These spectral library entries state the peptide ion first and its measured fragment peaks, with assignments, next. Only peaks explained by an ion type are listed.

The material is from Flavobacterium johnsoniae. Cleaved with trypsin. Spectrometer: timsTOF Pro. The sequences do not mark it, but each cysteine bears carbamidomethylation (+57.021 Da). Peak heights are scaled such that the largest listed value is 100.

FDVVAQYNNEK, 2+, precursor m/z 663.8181
235.107/21 [a2]; 263.105/7 [b2]; 362.172/10 [b3]; 363.168/16 [internal-AQY]; 667.305/38 [y5]; 777.344/5 [y6-H2O]; 795.356/10 [y6]; 866.399/100 [y7]; 965.461/62 [y8]; 1064.540/16 [y9]
Conf.: almost certain

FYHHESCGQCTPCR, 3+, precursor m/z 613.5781
267.128/8 [y4++]; 283.144/23 [a2]; 432.199/51 [y3]; 439.678/8 [y7++]; 481.189/11 [b7++]; 509.693/9 [b8++]; 510.194/16 [y12+++]; 533.253/32 [y4]; 573.722/17 [b9++]; 693.279/99 [y5]
696.287/9 [b5-H2O]; 714.306/20 [b5]; 764.786/11 [y12++]; 1838.711/100 [p]
Conf.: almost certain